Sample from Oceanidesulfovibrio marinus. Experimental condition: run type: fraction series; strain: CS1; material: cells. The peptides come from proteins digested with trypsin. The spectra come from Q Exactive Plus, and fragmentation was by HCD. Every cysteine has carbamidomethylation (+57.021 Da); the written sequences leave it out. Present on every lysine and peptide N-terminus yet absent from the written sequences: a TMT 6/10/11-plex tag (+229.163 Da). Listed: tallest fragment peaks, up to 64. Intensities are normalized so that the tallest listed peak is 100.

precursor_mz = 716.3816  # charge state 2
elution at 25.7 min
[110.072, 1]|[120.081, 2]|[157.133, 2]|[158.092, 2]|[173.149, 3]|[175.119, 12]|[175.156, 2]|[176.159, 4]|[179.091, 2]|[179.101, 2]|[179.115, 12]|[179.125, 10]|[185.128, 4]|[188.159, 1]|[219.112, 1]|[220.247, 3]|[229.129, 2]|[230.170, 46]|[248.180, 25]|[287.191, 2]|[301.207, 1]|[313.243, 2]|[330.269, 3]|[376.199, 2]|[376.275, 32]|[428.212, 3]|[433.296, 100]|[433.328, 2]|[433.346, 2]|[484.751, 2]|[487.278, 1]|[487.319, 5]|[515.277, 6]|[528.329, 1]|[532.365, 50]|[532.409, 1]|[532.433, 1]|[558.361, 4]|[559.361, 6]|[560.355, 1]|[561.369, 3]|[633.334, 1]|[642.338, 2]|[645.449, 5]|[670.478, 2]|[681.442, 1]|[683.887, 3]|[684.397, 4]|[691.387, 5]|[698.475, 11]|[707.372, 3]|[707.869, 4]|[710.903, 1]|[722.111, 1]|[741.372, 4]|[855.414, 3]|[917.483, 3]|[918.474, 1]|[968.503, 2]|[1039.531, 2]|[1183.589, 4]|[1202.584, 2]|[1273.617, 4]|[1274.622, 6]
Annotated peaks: [(175.119, "y1"), (691.387, "y7"), (917.483, "y9"), (287.191, "b1"), (515.277, "b4"), (741.372, "b6"), (855.414, "b8"), (968.503, "b9"), (1039.531, "b10"), (158.092, "y1-NH3"), (229.129, "y2-NH3"), (376.199, "y3-NH3"), (487.278, "a4"), (707.372, "precursor-H2O 2+"), (707.869, "precursor-NH3 2+"), (120.081, "immonium F"), (230.170, "tag ion")]
Rank 1: GGGNPEGGLAFAR (prob. 90%)
Mods: only the fixed ones; Calculated mass: 1430.7469 Da; Precursor error: +1.2 ppm; Share of listed intensity explained: 23%; Bonds covered: 7 of 12; From protein: ABC transporter substrate-binding protein (E8L03_15610, A0ABX6NI63); Location: 246-258; Taxon: Oceanidesulfovibrio marinus; Measured neutral mass: 1430.749 Da